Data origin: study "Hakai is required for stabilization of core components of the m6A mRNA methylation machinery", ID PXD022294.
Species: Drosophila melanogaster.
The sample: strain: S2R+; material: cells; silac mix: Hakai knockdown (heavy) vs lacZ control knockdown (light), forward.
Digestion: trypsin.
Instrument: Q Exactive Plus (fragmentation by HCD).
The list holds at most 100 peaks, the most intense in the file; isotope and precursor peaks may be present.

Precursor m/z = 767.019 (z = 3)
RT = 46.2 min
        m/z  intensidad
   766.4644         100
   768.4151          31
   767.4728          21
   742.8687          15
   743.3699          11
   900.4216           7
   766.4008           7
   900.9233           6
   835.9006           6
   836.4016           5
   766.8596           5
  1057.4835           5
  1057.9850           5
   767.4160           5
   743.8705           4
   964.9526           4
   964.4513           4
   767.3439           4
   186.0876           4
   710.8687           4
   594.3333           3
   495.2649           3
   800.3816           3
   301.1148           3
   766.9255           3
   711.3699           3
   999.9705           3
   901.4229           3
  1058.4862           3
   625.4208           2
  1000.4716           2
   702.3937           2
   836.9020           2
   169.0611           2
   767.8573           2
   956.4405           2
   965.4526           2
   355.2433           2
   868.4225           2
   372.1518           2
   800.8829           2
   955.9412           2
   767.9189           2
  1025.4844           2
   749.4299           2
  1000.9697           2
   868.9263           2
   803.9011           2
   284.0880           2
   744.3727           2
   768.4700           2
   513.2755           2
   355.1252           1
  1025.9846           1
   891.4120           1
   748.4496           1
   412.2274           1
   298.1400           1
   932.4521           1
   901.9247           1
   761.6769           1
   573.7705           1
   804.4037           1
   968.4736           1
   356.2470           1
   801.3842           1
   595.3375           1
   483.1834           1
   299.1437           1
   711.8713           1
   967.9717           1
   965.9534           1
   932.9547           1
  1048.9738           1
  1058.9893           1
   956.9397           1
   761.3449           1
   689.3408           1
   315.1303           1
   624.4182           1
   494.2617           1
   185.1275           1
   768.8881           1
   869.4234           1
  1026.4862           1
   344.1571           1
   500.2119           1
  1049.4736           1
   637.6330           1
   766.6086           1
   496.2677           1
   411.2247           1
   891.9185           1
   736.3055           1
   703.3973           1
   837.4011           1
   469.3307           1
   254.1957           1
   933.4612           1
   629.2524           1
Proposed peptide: GQDAQEADPQLGDREPGNVM[Oxidation]R - near certain
Modified residues: oxidation on M20
Calculated monoisotopic mass: 2298.0295 Da
Share of listed intensity explained: 42%
Bonds covered: 9 of 20
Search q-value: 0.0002
Protein: E2 ubiquitin-conjugating enzyme (morgue, Q9Y165)
Position in protein: 318-338
Neutral mass: 2298.035 Da
Order not fixed by the main ion series: G1-Q2, P9-L11, G12-E15, P16-R21
Fragment annotation: {"169.0611": "b2-NH3", "186.0876": "b2", "284.0880": "b3-NH3", "301.1148": "b3", "315.1303": "internal QDA", "344.1571": "a4", "355.1252": "b4-NH3", "372.1518": "b4", "483.1834": "b5-NH3", "500.2119": "b5", "573.7705": "y10^2+", "629.2524": "b6", "689.3408": "y6", "710.8687": "y13-CH4SO^2+", "711.3699": "y13-CH4SO^2+ 13C", "711.8713": "y13-CH4SO^2+ 13C2", "742.8687": "y13^2+", "743.3699": "y13^2+ 13C", "743.8705": "y13^2+ 13C2", "744.3727": "y13^2+ 13C3", "761.3449": "precursor-NH3^3+", "761.6769": "precursor-NH3^3+ 13C", "800.3816": "y14^2+", "800.8829": "y14^2+ 13C", "801.3842": "y14^2+ 13C2", "803.9011": "y15-CH4SO^2+", "804.4037": "y15-CH4SO^2+ 13C", "835.9006": "y15^2+", "836.4016": "y15^2+ 13C", "836.9020": "y15^2+ 13C2", "837.4011": "y15^2+ 13C3", "868.4225": "y16-CH4SO^2+", "868.9263": "y16-CH4SO^2+ 13C", "869.4234": "y16-CH4SO^2+ 13C2", "891.4120": "y16-H2O^2+", "891.9185": "y16-H2O^2+ 13C", "900.4216": "y16^2+", "900.9233": "y16^2+ 13C", "901.4229": "y16^2+ 13C2", "901.9247": "y16^2+ 13C3", "932.4521": "y17-CH4SO^2+", "932.9547": "y17-CH4SO^2+ 13C", "933.4612": "y17-CH4SO^2+ 13C2", "955.9412": "y17-NH3^2+", "956.4405": "y17-NH3^2+ 13C", "956.9397": "y17-NH3^2+ 13C2", "964.4513": "y17^2+", "964.9526": "y17^2+ 13C", "965.4526": "y17^2+ 13C2", "965.9534": "y17^2+ 13C3", "967.9717": "y18-CH4SO^2+", "968.4736": "y18-CH4SO^2+ 13C", "999.9705": "y18^2+", "1000.4716": "y18^2+ 13C", "1000.9697": "y18^2+ 13C2", "1025.4844": "y19-CH4SO^2+", "1025.9846": "y19-CH4SO^2+ 13C", "1026.4862": "y19-CH4SO^2+ 13C2", "1048.9738": "y19-NH3^2+", "1049.4736": "y19-NH3^2+ 13C", "1057.4835": "y19^2+", "1057.9850": "y19^2+ 13C", "1058.4862": "y19^2+ 13C2", "1058.9893": "y19^2+ 13C3"}